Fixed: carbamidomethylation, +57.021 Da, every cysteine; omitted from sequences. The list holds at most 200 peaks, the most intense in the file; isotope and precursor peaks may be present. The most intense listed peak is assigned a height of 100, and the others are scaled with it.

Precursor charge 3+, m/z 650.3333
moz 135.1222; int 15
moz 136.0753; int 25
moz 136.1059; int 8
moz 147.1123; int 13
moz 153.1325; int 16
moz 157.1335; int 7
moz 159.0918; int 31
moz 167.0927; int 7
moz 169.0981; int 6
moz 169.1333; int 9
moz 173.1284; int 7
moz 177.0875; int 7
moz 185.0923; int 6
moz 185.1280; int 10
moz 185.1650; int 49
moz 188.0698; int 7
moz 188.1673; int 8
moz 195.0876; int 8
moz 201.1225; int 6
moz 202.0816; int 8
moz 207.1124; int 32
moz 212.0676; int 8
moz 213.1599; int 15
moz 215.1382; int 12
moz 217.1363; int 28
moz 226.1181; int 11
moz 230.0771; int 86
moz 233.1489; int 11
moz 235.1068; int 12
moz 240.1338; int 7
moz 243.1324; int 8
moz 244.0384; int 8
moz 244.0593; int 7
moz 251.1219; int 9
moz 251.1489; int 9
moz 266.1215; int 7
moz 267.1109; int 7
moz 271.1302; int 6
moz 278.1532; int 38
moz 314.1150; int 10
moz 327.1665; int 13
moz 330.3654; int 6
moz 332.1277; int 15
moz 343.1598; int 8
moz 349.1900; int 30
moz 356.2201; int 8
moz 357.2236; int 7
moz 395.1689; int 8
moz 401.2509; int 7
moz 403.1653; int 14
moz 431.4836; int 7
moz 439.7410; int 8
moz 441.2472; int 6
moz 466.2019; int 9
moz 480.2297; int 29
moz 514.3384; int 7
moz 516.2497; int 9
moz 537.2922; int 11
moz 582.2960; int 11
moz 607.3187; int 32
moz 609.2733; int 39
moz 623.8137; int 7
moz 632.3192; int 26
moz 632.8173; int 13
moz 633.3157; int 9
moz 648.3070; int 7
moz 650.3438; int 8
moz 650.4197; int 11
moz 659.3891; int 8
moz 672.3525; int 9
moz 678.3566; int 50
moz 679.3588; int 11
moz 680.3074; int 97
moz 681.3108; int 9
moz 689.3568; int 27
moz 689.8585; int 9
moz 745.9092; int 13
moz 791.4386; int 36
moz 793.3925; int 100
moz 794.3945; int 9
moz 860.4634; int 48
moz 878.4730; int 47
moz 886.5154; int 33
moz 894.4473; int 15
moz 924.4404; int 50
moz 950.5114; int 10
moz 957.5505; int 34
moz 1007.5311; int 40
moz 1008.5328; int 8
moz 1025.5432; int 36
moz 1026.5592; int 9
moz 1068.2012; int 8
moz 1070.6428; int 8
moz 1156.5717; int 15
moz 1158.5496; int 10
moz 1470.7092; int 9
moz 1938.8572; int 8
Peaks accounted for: 147.11 y1 +K | 278.15 y2 +M | 349.19 y3 +A | 480.23 y4 +M | 609.27 y5 +E | 680.31 y6 +A | 793.39 y7 +L | 924.44 y8 +M | 1470.71 y13 | 213.16 b2 +LV | 240.13 b4++ +EH | 607.32 b5 +Q | 678.36 b6 +A | 791.44 b7 +I | 878.47 b8 +S | 439.74 b8++ | 1025.54 b9 +F | 1156.57 b10 +M | 860.46 b8-H2O | 1007.53 b9-H2O | 185.17 a2 | 157.13 int AI-CO | 173.13 int IS-CO | 185.13 int AI | 201.12 int IS | 207.11 int SF-CO | 235.11 int SF | 267.11 int EH | 314.12 int AEM-H2O | 332.13 int AEM | 395.17 int EHQ | 403.17 int AEMA | 466.20 int EHQA | 679.36 b6 M+1 | 681.31 y6 M+1 | 794.39 y7 M+1 | 1008.53 b9-H2O M+1
First choice: LVEHQAISFMLAEMAMK, secure
Modifications: none
Chemical formula: C86H141N21O24S3
Monoisotopic mass: 1947.9620 Da
Explained intensity: 56%
Cleavages seen: 14 of 16

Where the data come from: The sample was taken from Homo sapiens. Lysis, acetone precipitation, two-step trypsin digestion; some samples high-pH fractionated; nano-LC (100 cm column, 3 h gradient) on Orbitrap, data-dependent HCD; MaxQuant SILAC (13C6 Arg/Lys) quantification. Precursor fragmentation: HCD.